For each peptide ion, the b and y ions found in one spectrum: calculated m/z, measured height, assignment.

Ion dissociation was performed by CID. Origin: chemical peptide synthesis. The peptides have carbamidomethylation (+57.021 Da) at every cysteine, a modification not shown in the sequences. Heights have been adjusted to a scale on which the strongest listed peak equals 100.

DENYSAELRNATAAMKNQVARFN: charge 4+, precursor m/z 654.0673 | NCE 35
245.077 24 = b2,
254.137 1 = y4++,
280.129 1 = y2,
303.672 1 = y5++,
326.182 2 = y8+++,
359.120 21 = b3,
393.541 1 = y10+++,
417.221 3 = y11+++,
424.722 4 = y7++,
436.230 3 = y3,
474.582 3 = y13+++,
488.770 5 = y8++,
507.267 16 = y4,
512.596 2 = y14+++,
522.183 31 = b4,
539.744 89 = b9++,
554.290 14 = y9++,
564.630 32 = y15+++,
589.277 21 = b16+++,
589.809 45 = y10++,
596.765 70 = b10++,
602.325 19 = y16+++,
606.336 9 = y5,
609.215 18 = b5,
625.327 79 = y11++,
627.292 12 = b17+++,
632.284 50 = b11++,
645.339 45 = y17+++,
675.851 86 = y12++,
680.252 3 = b6,
682.807 14 = b12++,
698.029 100 = y19+++,
703.001 10 = b19+++,
711.370 13 = y13++,
718.326 12 = b13++,
726.680 3 = b20+++,
734.394 4 = y6,
752.383 44 = y20+++,
768.391 31 = y14++,
790.397 4 = y21+++,
809.295 8 = b7,
819.365 4 = b15++,
827.736 7 = b22+++,
833.412 7 = y22+++,
846.442 2 = y15++,
848.437 6 = y7,
883.412 3 = b16++,
922.379 3 = b8,
940.434 1 = b17++,
967.505 1 = y17++,
976.532 2 = y8,
1004.463 12 = b18++,
1046.539 2 = y19++,
1078.480 10 = b9,
1089.516 1 = b20++,
1107.573 1 = y9,
1178.610 1 = y10,
1185.093 1 = y21++,
1192.523 1 = b10,
1263.560 1 = b11,
1506.682 1 = b14,
1637.722 1 = b15

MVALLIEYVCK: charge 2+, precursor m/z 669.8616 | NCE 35
231.116 11 = b2,
302.153 19 = b3,
307.143 16 = y2,
349.663 1 = y5++,
406.205 15 = y6++,
406.212 15 = y3,
415.237 21 = b4,
462.747 1 = y7++,
519.289 1 = y8++,
528.321 42 = b5,
554.807 3 = y9++,
569.275 52 = y4,
604.341 1 = y10++,
641.405 35 = b6,
698.318 55 = y5,
770.448 29 = b7,
811.402 100 = y6,
924.486 57 = y7,
933.511 13 = b8,
1032.580 15 = b9,
1037.570 16 = y8,
1108.607 36 = y9,
1192.610 10 = b10,
1207.676 2 = y10

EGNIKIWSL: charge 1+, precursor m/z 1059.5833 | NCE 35
301.114 3 = b3,
405.213 1 = y3,
414.198 13 = b4,
518.297 1 = y4,
542.293 16 = b5,
646.392 20 = y5,
655.377 100 = b6,
759.476 5 = y6,
841.457 94 = b7,
873.519 1 = y7,
928.489 62 = b8,
930.541 11 = y8

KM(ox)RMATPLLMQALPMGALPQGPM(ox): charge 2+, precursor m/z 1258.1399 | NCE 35
432.239 1 = b3,
448.186 1 = y4,
545.239 87 = y5,
563.279 1 = b4,
634.316 2 = b5,
658.323 10 = y6,
659.346 1 = b11++,
729.360 1 = y7,
735.364 4 = b6,
786.381 4 = y8,
865.453 4 = b15++,
917.422 12 = y9,
929.482 4 = b17++,
945.501 10 = b8,
1014.475 92 = y10,
1034.551 1 = b19++,
1058.585 13 = b9,
1098.580 12 = b20++,
1120.575 4 = y21++,
1127.091 18 = b21++,
1127.559 20 = y11,
1175.617 12 = b22++,
1189.625 9 = b10,
1194.092 100 = y22++,
1198.596 11 = y12,
1317.684 6 = b11,
1326.654 4 = y13,
1388.721 14 = b12,
1457.695 2 = y14,
1501.805 98 = b13,
1570.779 6 = y15,
1598.858 2 = b14,
1729.898 5 = b15,
1780.916 7 = y17,
1786.920 2 = b16,
1857.957 4 = b17,
1881.964 2 = y18,
1953.001 4 = y19,
1971.041 55 = b18

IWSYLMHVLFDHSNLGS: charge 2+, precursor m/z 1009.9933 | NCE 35
300.171 3 = b2,
387.203 4 = b3,
390.198 2 = y4,
438.696 1 = y8++,
477.230 13 = y5,
495.238 2 = y9++,
550.266 9 = b4,
572.305 2 = b9++,
613.302 3 = y11++,
614.289 40 = y6,
645.839 7 = b10++,
663.350 15 = b5,
678.822 3 = y12++,
703.352 2 = b11++,
729.316 37 = y7,
735.364 6 = y13++,
771.882 14 = b12++,
794.391 14 = b6,
815.398 18 = b13++,
860.412 32 = y15++,
876.385 68 = y8,
931.449 49 = b7,
953.451 22 = y16++,
989.469 61 = y9,
1030.518 76 = b8,
1088.537 36 = y10,
1143.602 100 = b9,
1225.596 75 = y11,
1290.670 68 = b10,
1356.636 54 = y12,
1405.697 81 = b11,
1469.721 23 = y13,
1542.756 36 = b12,
1629.788 11 = b13,
1632.784 7 = y14,
1719.816 17 = y15,
1856.915 1 = b15,
1905.895 1 = y16

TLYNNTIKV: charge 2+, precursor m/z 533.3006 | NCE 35
215.139 24 = b2,
246.181 13 = y2,
359.265 3 = y3,
378.202 4 = b3,
426.235 14 = y7++,
460.313 3 = y4,
474.761 6 = b8++,
482.777 4 = y8++,
492.245 2 = b4,
574.356 4 = y5,
606.288 3 = b5,
688.399 16 = y6,
707.336 2 = b6,
820.420 17 = b7,
851.462 100 = y7,
948.515 4 = b8,
964.546 1 = y8

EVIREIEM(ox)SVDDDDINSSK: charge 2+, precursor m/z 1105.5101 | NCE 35
321.177 5 = y3,
342.202 1 = b3,
435.220 29 = y4,
498.303 12 = b4,
504.709 1 = y9++,
548.304 69 = y5,
552.274 5 = b9++,
554.244 1 = y10++,
627.346 13 = b5,
659.321 2 = b11++,
663.331 63 = y6,
671.277 2 = y12++,
735.799 16 = y13++,
740.430 33 = b6,
774.348 4 = b13++,
778.358 92 = y7,
792.341 6 = y14++,
856.862 4 = y15++,
869.473 71 = b7,
888.404 4 = b15++,
893.385 100 = y8,
945.425 4 = b16++,
988.941 7 = b17++,
991.455 26 = y17++,
1008.412 43 = y9,
1016.508 34 = b8,
1032.457 7 = b18++,
1107.480 1 = y10,
1194.512 32 = y11,
1202.609 34 = b10,
1317.635 94 = b11,
1341.547 31 = y12,
1432.662 59 = b12,
1470.590 10 = y13,
1547.689 54 = b13,
1583.674 11 = y14,
1662.716 45 = b14,
1712.717 14 = y15,
1775.800 17 = b15,
1889.843 13 = b16,
1976.875 6 = b17